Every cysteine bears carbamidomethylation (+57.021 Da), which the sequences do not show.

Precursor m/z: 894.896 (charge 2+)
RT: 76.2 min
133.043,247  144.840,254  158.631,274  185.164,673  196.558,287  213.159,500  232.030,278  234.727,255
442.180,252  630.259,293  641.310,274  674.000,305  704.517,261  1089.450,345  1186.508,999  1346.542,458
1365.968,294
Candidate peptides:
#1 VLTECPAMMDTEYTK [0.90]
Chemical formula: C75H121N17O27S3; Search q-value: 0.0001; Source protein: Exportin-2 (CSE1L, A0A671U0K0); Location: 867-881; Organism: Sparus aurata; Observed mass: 1787.777 Da; Order taken from the database: V1-L2, T3-E4, A7-D10, T11-K15
Matched peaks: 133.043 is imm(C(cam)), 185.164 is a2, 213.159 is b2, 641.310 is y5, 1089.450 is y9, 1186.508 is y10, 1346.542 is y11

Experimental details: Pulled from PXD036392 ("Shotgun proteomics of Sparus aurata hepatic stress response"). Derived from Sparus aurata. The sample: material: liver; trial: net handling; time: 45 days. The digestion used trypsin. Run on Q Exactive.